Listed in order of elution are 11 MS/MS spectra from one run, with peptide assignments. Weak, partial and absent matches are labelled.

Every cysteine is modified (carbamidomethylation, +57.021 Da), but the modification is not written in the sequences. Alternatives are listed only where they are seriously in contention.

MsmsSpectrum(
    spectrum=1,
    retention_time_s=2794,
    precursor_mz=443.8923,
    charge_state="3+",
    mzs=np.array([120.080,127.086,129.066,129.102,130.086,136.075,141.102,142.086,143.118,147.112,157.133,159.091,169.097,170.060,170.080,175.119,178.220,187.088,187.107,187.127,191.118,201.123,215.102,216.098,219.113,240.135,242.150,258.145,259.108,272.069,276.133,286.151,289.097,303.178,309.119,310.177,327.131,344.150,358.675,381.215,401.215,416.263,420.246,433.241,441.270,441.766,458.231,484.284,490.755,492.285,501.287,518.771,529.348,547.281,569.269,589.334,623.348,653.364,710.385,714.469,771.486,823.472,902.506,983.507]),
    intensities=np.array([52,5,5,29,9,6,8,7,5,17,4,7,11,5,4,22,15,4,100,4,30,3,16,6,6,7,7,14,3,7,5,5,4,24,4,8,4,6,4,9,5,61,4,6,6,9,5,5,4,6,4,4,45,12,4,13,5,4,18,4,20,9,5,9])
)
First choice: AFQCLSK[GG]AYK
Confidence: confident
Fragment matches:
120.080,immonium F
129.102,y1-H2O
130.086,y1-NH3
136.075,immonium Y
147.112,y1
191.118,a2
219.113,b2
310.177,y2
381.215,y3
401.215,int(SK[GG]A)
547.281,y8-H2O++
623.348,y4
710.385,y5
823.472,y6
983.507,y7

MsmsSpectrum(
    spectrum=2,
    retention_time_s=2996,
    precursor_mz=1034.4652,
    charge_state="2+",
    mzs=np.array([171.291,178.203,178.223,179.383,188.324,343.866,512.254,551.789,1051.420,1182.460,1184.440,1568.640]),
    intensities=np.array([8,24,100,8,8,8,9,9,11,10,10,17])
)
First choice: VSK[GG]ASADLMSYCEEHAR
Confidence: probable
Fragment matches:
512.254,y4
1051.420,y8
1182.460,y9
1568.640,y13

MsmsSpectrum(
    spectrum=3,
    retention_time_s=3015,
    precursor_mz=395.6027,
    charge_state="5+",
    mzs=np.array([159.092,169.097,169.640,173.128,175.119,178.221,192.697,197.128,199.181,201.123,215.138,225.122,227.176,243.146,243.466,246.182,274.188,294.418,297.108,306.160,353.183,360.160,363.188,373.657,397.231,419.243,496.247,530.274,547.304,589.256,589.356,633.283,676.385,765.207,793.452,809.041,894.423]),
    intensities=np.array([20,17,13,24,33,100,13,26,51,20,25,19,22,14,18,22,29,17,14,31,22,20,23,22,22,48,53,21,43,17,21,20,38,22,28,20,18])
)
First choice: LLK[GG]WCPAPDCHHVVK
Confidence: probable
Fragment matches:
159.092,immonium W
173.128,y3++
199.181,a2
227.176,b2
246.182,y2
496.247,y8++
589.256,int(K[GG]WC)
894.423,y7

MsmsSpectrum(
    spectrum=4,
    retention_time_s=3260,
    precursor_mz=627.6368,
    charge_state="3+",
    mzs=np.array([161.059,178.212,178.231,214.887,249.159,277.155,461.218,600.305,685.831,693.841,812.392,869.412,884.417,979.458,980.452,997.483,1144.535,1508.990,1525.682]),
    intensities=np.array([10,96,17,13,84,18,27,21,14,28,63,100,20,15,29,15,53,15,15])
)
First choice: LYSMK[GG]FQGPDNGQGPK
Confidence: probable
Fragment matches:
249.159,a2
277.155,b2
461.218,int(SMK[GG])
600.305,y6
693.841,y12++
812.392,y8
869.412,y9
979.458,y10-H2O
980.452,y10-NH3
997.483,y10
1144.535,y11

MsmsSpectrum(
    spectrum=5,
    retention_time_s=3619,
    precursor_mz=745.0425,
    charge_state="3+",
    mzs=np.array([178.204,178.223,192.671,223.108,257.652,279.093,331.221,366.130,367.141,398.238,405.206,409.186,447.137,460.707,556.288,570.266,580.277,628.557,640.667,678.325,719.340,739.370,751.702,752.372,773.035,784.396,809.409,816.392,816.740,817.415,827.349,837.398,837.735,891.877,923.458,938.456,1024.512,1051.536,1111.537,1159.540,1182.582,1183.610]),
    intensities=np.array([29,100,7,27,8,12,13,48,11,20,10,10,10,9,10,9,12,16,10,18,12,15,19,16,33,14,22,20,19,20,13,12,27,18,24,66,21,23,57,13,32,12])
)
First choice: AEHASSLLELASTTK[GG]CSSVK
Confidence: probable
Fragment matches:
405.206,b8++
409.186,b4
580.277,y5
678.325,b7-H2O
739.370,prec-NH3+++
809.409,b8
817.415,y14-NH3++
923.458,y7
938.456,b9
1024.512,y8
1051.536,b10
1111.537,y9
1182.582,y10

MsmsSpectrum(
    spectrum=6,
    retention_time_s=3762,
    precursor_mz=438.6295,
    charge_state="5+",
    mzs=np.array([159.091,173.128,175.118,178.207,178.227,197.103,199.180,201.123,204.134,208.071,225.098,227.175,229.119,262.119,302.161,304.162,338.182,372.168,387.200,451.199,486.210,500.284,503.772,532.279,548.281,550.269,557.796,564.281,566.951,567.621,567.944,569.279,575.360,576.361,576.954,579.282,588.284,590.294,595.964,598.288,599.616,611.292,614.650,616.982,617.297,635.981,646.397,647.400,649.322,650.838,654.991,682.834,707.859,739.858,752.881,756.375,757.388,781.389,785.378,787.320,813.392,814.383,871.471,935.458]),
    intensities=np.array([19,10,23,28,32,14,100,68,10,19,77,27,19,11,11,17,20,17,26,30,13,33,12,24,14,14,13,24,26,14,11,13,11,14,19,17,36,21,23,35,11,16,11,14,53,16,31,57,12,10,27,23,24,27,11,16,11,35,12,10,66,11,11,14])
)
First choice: ILLSHFNWDKEK[GG]LM[Oxidation]ER
Confidence: probable
Competing matches: ILLSHFNWDK[GG]EKLM[Oxidation]ER [unlikely]
Fragment matches (best match):
159.091,immonium W
175.118,y1
199.180,a2
227.175,b2
304.162,y2
338.182,int(LSH)
372.168,int(SHF)
387.200,y3-CH4SO
451.199,y3
486.210,int(SHFN)
500.284,y4-CH4SO
532.279,y7++
564.281,y4
588.284,y12+++
617.297,y13+++
650.838,y9-CH4SO++
654.991,y14+++
682.834,y9++
707.859,y10-CH4SO++
739.858,y10++
781.389,y11-CH4SO++
813.392,y11++
935.458,y6

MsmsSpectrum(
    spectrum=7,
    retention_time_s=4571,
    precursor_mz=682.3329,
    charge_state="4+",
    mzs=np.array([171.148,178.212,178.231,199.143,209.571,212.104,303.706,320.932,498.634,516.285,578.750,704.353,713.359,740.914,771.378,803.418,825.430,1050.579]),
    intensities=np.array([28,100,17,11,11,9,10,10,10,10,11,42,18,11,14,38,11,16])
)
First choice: VVESPDFSKDEDYLGK[GG]VGMLNGGR
Confidence: possible
Competing matches: VVESPDFSK[GG]DEDYLGKVGMLNGGR [unlikely]
Fragment matches (best match):
171.148,a2
199.143,b2
516.285,y5
704.353,y7
771.378,y20+++
803.418,y8

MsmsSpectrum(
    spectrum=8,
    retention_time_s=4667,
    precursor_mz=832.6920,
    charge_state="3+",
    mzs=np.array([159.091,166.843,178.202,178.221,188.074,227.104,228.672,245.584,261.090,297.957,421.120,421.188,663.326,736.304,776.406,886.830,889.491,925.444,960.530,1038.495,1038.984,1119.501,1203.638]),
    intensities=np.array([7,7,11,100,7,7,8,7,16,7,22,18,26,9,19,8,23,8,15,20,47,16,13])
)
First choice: MECPEIDCEEGWALLK[GG]CGGK
Confidence: probable
Fragment matches:
159.091,immonium W
227.104,int(PE)
261.090,b2
421.120,b3
421.188,y4
663.326,y5
776.406,y6
889.491,y7
925.444,y15++
960.530,y8
1038.495,y17++
1203.638,y10

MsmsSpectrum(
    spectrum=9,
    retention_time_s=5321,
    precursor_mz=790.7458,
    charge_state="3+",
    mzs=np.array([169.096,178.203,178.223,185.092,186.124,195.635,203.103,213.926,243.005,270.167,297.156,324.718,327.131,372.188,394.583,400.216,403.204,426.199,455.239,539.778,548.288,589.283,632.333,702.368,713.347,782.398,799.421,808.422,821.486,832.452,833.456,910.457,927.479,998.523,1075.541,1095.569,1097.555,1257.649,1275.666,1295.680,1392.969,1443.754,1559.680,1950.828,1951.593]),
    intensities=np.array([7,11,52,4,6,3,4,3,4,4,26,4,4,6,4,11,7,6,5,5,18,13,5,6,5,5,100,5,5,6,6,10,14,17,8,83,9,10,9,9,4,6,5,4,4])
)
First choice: ETGGVEK[GG]LFSLPAQPLWNNR
Confidence: probable
Fragment matches:
169.096,int(PA)
203.103,a2
297.156,int(PAQ)
327.131,b4-H2O
372.188,int(EK[GG])
400.216,y6++
403.204,y3
426.199,b5-H2O
539.778,y9-NH3++
548.288,y9++
589.283,y4
702.368,y5
782.398,y6-NH3
799.421,y6
910.457,b8-H2O
927.479,y7
998.523,y8
1075.541,b9
1095.569,y9
1257.649,b11-H2O
1275.666,b11
1295.680,y11
1443.754,b13

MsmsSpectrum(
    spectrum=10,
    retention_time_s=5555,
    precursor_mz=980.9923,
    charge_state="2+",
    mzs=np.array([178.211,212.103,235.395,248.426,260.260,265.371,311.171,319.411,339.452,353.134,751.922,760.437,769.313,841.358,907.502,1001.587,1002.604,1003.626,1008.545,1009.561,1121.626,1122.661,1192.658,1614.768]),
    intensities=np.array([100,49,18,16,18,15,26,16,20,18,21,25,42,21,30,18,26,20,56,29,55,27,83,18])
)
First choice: [Gln->pyro-Glu]-QMTDPNVALTFLEK[GG]TR
Confidence: probable
Fragment matches:
212.103,int(PN)
311.171,int(PNV)
751.922,y12++
760.437,y5
769.313,b7
907.502,y6
1008.545,y7
1121.626,y8
1192.658,y9

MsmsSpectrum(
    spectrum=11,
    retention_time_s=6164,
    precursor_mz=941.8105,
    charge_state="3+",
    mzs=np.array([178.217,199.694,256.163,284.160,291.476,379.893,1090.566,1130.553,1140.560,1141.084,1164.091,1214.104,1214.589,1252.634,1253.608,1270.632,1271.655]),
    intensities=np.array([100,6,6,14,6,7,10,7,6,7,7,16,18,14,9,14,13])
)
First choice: [Acetyl]-AGILFEDIFDVKDIDPEGKK[GG]FDR
Confidence: unlikely
Competing matches: [Acetyl]-AGILFEDIFDVKDIDPEGK[GG]KFDR [unlikely]
Fragment matches (best match):
256.163,a3
284.160,b3
1090.566,y8
1140.560,y18++
1214.104,y19++
1270.632,y20++

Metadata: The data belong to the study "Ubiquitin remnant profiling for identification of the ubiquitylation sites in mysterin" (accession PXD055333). Material from Homo sapiens was analysed. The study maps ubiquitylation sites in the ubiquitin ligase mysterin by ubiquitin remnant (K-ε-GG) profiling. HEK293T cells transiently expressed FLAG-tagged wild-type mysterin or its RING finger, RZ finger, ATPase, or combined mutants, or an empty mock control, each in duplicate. Sample conditions: strain: HEK293T; material: cells; genotype: mysterin RZ finger mutant (H4509A) overexpression; extract: K-ε-GG ubiquitin remnant peptide enrichment. Digestion enzyme: trypsin. Data were collected with HCD fragmentation on Orbitrap Fusion Lumos.